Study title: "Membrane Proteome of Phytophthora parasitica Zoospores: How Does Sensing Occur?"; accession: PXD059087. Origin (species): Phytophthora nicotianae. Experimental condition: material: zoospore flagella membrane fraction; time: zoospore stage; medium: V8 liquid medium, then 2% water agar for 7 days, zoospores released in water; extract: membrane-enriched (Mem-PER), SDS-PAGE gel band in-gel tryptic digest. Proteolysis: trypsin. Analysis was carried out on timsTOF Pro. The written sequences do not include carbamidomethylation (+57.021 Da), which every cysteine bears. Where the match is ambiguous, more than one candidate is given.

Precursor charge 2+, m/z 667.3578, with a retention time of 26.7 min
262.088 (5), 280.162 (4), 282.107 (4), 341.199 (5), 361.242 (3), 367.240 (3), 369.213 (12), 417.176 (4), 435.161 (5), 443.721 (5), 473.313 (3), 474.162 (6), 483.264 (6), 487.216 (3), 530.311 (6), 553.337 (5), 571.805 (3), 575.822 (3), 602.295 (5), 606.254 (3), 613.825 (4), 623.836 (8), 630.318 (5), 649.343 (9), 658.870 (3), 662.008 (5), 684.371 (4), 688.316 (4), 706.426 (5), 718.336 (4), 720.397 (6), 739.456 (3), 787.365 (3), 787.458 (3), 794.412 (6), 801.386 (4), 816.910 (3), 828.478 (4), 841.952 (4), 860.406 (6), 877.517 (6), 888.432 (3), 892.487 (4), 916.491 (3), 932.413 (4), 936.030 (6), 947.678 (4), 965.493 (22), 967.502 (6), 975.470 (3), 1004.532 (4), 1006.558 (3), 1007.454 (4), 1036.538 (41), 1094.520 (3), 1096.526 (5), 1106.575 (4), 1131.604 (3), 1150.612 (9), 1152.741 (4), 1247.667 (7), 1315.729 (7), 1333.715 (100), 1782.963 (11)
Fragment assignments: 361.242 (y3 +LTK) | 965.493 (y8) | 1036.538 (y9 +A) | 623.836 (y11 2+ +PL) | 369.213 (b4) | 787.458 (y7-H2O) | 1131.604 (y10-H2O) | 280.162 (b3-H2O)
Call: SPLACTTEILTK 90%
Calculated monoisotopic mass: 1332.6959 Da; Mass error: +3.9 ppm; Explained intensity: 21%; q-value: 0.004; Order not shown by the fragments: P2-L3, C5-I9, L10-K12